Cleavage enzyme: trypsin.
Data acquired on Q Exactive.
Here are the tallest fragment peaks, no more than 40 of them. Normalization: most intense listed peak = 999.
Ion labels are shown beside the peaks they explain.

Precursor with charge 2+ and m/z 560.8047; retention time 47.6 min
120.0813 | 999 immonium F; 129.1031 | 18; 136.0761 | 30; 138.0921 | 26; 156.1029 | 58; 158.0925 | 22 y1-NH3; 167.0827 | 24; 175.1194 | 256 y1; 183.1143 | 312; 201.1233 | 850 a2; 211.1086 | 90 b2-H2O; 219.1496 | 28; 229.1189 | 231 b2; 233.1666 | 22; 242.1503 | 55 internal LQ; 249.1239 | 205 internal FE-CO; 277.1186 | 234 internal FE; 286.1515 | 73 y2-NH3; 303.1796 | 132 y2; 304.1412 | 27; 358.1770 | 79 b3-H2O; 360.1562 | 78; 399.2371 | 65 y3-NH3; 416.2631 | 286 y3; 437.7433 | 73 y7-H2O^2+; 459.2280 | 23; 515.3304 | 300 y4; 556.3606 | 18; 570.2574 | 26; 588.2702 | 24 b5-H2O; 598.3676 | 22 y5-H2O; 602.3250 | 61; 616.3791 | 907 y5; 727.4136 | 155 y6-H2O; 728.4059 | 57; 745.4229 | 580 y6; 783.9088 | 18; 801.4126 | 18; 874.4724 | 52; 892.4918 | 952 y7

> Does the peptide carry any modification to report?
No modification to report.

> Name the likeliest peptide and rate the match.
1) EVFETVLQR, very high

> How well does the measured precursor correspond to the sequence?
Using the theoretical m/z of 560.8035, one obtains an error of +2.2 ppm.

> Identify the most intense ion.
The ion immonium F accounts for m/z 120.0813: the immonium ion of phenylalanine.